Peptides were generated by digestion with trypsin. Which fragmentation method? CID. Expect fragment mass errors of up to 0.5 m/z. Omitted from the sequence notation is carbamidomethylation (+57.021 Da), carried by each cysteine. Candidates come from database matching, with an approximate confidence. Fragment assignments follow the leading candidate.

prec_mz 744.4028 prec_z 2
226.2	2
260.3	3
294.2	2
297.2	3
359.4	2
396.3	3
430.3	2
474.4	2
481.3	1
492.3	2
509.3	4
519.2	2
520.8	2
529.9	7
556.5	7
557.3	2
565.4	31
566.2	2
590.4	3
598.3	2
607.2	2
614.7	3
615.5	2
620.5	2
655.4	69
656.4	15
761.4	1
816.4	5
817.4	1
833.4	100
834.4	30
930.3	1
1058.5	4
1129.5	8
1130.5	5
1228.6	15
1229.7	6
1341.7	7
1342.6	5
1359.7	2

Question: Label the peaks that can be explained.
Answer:
260.3	y2
359.4	y3
430.3	y4
519.2	b4
529.9	b9(2+)
565.4	b10(2+)
590.4	b5
655.4	y6
656.4	y6 13C
816.4	b7-17
817.4	b7-17 13C
833.4	b7
834.4	b7 13C
1058.5	b9
1129.5	b10
1130.5	b10 13C
1228.6	b11
1229.7	b11 13C
1341.7	b12
1342.6	b12 13C

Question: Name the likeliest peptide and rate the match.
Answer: RAQYAQDPQAVLK
Certainty: very high, 99%

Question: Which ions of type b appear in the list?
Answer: b4, b5, b7, b9, b10, b11 and b12.

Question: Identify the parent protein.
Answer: Tryptophan--tRNA ligase (B9G79_15805, A0A1Z3NBT5, Bdellovibrio bacteriovorus), residues 291 to 303.

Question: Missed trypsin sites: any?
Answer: Number missed: 1, directly after R1.